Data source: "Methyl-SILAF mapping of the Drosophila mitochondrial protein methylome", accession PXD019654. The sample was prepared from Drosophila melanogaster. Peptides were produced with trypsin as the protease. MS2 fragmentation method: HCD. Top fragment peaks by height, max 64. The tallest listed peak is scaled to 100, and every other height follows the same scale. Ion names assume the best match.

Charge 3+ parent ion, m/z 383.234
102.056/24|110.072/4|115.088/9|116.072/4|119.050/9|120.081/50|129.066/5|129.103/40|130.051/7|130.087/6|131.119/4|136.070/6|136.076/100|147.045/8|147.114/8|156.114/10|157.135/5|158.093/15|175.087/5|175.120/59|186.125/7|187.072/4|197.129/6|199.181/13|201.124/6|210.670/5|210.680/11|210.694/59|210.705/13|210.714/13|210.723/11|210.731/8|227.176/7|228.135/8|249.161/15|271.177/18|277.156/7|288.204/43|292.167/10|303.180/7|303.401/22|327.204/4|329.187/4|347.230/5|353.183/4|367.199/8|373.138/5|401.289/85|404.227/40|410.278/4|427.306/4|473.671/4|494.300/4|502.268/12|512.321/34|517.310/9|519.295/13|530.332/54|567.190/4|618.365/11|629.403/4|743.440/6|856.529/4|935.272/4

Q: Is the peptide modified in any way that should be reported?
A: Nope.

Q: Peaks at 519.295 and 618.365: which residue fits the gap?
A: The spacing of 99.070 matches valine (V), whose residue mass is 99.068.

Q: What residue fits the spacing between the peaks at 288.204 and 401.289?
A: Taking the difference yields 113.085, in agreement with leucine or isoleucine (L/I), residue mass 113.084.

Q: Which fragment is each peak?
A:
imm. E: 102.06
imm. Y: 136.08
y1-NH3: 158.09
y1: 175.12
internal-IL-CO: 199.18
internal-IL: 227.18
internal-IN: 228.14
y2-NH3: 271.18
y2: 288.20
b2: 292.17
internal-INV: 327.20
y3: 401.29
b4-NH3: 502.27
y4-H2O: 512.32
b4: 519.30
y4: 530.33
b5: 618.37
y5: 629.40
y6: 743.44
y7: 856.53

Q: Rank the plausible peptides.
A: YKINVEILR [almost certain, 99%]

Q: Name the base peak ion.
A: m/z 136.076 is identified as imm. Y, representing the immonium ion of tyrosine.